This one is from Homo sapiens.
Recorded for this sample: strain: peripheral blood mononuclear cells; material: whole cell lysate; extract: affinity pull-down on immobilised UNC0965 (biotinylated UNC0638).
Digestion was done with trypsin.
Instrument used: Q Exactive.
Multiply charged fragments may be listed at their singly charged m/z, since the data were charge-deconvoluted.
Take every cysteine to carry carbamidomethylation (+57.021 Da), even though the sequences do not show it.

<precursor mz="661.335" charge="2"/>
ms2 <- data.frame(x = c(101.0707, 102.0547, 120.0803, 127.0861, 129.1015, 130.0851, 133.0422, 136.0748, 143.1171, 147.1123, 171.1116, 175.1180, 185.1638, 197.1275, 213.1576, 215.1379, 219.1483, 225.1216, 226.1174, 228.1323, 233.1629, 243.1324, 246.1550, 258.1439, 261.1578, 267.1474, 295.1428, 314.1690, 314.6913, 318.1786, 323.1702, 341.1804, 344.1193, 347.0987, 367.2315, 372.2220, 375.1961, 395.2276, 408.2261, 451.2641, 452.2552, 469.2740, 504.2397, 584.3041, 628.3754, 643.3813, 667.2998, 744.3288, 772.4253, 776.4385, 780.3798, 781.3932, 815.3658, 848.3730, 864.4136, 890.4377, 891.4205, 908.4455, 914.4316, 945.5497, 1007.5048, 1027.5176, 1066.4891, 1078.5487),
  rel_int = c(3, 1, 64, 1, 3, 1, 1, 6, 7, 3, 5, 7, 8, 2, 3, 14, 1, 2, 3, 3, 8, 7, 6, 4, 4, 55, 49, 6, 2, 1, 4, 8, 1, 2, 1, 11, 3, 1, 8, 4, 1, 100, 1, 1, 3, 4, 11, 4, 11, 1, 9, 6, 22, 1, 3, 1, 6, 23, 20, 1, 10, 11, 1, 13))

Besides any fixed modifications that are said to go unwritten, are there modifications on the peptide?
No, there is none to report.

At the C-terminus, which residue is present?
That is lysine (K).

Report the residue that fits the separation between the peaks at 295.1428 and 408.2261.
The gap comes to 113.0833. The residue that fits is leucine or isoleucine (L/I), residue mass 113.0841.

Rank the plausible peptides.
FFIVACDPPQK
Assignment confidence: 99%

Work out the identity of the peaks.
469.2740 y4; 120.0803 imm F; 267.1474 a2; 295.1428 b2; 815.3658 y7; 914.4316 y8; 1027.5176 y9; 372.2220 y3; 233.1629 internal FI-CO; 408.2261 b3; 185.1638 internal IV-CO; 143.1171 internal VA-CO; 171.1116 internal VA; 744.3288 y6; 451.2641 y4-H2O; 261.1578 internal FI; 323.1702 internal PPQ; 258.1439 y2-NH3; 226.1174 internal PQ; 213.1576 internal IV; 129.1015 y1-H2O; 101.0707 imm Q; 147.1123 y1; 347.0987 internal ACD; 130.0851 y1-NH3; 133.0422 imm C(cam); 584.3041 y5

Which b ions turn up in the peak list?
b2 and b3.

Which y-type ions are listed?
y1, y3, y4, y5, y6, y7, y8 and y9.

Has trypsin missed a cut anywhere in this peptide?
Missed sites: 0.